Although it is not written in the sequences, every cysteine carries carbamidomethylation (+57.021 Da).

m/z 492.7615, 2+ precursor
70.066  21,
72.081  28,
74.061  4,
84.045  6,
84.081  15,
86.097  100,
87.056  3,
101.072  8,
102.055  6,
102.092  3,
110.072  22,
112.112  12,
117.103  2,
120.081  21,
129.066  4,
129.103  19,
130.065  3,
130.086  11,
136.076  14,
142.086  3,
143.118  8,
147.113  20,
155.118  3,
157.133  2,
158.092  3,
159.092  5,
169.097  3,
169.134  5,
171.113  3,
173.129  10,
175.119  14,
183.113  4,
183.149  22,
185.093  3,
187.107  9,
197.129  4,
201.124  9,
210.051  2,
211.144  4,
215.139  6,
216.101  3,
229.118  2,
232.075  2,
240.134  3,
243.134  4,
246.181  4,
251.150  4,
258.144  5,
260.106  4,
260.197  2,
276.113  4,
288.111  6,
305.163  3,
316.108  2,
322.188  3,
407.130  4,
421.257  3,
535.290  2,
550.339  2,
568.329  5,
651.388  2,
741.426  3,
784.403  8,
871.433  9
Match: LSSEFVFR - 99%
Elemental formula: C46H69N11O13; Theoretical neutral mass: 983.5076 Da; Error: +0.8 ppm; Cleavages seen: 6 of 7; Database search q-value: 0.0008; Measured neutral mass: 983.508 Da
Peaks accounted for: 175.119 -> y1; 322.188 -> y2; 421.257 -> y3; 568.329 -> y4; 784.403 -> y6; 871.433 -> y7; 201.124 -> b2; 158.092 -> y1-NH3; 305.163 -> y2-NH3; 183.113 -> b2-H2O; 173.129 -> a2; 72.081 -> immonium V; 84.045 -> immonium E-H2O; 86.097 -> immonium L/I; 102.055 -> immonium E; 120.081 -> immonium F

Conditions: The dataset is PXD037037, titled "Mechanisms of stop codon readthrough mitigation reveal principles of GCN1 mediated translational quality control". The study covers Caenorhabditis elegans and Homo sapiens. Proteins were proteolysed with trypsin. Run on Q Exactive HF, fragmented with HCD.